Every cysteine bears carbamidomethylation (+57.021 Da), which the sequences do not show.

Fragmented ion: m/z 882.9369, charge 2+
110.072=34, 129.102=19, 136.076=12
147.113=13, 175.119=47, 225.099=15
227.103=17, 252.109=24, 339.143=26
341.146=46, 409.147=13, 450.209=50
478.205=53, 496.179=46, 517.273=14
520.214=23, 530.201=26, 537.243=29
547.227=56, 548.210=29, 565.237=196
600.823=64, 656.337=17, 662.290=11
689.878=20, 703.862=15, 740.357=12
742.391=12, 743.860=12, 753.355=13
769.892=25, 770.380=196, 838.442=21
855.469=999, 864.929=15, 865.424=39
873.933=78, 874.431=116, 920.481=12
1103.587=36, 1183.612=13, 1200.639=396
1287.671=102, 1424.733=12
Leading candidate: PENHSPPFQTINVER
Certainty: 99%
Error: +0.1 ppm
Share of listed intensity explained: 50%
From protein: Low-density lipoprotein receptor-related protein 2 (LRP2, P98164)
Organism: Homo sapiens
Observed mass: 1763.859 Da
Stretches of unproven order: P1-E2, P7-I11, N12-E14
What each peak is: y10 at 1200.639, b5 at 565.237, parent-NH3^2 at 874.431, y11 at 1287.671, parent-H2O^2 at 873.933, y10^2 at 600.823, b5-H2O at 547.227, b4 at 478.205, a4 at 450.209, y1 at 175.119, b3 at 341.146, y9 at 1103.587, imm(H) at 110.072, b5-NH3 at 548.210, a5 at 537.243, internal NHS at 339.143, y13^2 at 769.892, internal NH at 252.109, b2 at 227.103, internal HS at 225.099, y12-H2O^2 at 703.862, y4 at 517.273, y10-NH3 at 1183.612, y12 at 1424.733, b6 at 662.290

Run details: organism=Homo sapiens. Recorded for this sample: material: kidney tissue; method: LC-MS/MS, Q Exactive HF. Fragmentation: HCD.